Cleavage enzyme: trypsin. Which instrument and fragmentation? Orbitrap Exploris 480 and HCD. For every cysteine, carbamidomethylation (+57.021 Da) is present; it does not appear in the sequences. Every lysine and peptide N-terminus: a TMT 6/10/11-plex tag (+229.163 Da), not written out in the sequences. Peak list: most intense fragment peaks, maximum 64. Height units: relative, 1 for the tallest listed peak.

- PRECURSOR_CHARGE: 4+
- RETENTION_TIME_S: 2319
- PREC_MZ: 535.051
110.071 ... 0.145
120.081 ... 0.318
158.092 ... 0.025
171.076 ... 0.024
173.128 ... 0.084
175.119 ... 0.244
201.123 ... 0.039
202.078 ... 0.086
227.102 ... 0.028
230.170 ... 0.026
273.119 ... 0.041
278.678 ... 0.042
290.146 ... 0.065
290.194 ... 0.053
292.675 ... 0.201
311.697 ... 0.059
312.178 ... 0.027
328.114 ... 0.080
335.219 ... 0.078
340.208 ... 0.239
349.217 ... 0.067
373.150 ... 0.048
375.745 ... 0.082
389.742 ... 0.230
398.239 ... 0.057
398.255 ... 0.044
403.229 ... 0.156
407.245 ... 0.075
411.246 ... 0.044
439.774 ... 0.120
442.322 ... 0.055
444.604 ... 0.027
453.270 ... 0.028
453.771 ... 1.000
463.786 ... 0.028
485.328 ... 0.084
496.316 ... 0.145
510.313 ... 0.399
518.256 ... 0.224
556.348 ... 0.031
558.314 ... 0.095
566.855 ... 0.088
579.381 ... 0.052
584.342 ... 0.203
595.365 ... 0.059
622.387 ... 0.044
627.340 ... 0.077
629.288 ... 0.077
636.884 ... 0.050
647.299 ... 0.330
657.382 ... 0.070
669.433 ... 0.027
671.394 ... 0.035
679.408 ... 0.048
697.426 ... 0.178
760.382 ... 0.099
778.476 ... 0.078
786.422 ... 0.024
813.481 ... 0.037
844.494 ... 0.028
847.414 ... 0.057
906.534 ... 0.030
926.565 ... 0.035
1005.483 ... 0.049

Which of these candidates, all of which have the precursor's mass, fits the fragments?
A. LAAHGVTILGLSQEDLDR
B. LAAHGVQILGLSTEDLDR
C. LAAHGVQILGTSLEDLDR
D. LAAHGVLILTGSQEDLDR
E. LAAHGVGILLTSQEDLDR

C. Matching b and y ions: 12 for A, 18 for B, 20 for C, 12 for D and 12 for E.

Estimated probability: 0.99
Fragment matches: imm H at 110.07, y1-NH3 at 158.09, int(SL-CO) at 173.13, y1 at 175.12, int(SL) at 201.12, cleaved tag at 230.17, y2-NH3 at 273.12, y2 at 290.15, b4++ at 311.70, b5++ at 340.21, b6++ at 389.74, int(GVQI) at 398.24, y3 at 403.23, b7++ at 453.77, b3 at 485.33, b8++ at 510.31, y4 at 518.26, b9++ at 566.86, b10++ at 595.37, b4 at 622.39, y5-H2O at 629.29, b11-H2O++ at 636.88, y5 at 647.30, b5 at 679.41, y6 at 760.38, b6 at 778.48, y7 at 847.41, b7 at 906.53, y9 at 1005.48